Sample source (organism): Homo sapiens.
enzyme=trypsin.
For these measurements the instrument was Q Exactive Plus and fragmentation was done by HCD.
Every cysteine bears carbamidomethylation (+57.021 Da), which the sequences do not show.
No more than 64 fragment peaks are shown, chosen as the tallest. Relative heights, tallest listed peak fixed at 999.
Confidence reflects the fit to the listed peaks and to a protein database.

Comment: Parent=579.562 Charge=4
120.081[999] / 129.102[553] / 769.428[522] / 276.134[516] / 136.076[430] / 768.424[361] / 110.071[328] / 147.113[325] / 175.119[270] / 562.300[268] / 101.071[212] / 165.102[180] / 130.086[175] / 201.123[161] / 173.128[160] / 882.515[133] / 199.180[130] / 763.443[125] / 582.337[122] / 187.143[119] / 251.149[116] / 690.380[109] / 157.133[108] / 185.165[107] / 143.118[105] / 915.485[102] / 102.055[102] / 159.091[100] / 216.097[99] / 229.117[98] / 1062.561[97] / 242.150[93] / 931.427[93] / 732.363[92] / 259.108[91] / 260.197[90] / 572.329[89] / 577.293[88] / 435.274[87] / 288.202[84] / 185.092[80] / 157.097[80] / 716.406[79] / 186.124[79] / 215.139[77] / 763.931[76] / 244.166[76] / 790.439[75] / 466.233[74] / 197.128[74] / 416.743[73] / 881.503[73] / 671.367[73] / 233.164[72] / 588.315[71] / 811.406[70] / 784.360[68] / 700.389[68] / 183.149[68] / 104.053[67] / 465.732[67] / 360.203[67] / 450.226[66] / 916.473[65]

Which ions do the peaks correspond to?
175.119 = y1 +R | 288.202 = y2 +L | 435.274 = y3 +F | 572.329 = y4 +H | 700.389 = y5 +Q | 915.485 = y7 +SQ | 1062.561 = y8 +F | 588.315 = y9^2 +L | 185.092 = b2 +SP | 450.226 = b8^2 | 811.406 = y6-17 | 157.097 = a2 | 101.071 = imm(Q) | 110.071 = imm(H) | 120.081 = imm(F)

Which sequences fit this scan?
SPLHHAQQLQLFSQQHFLR 0.99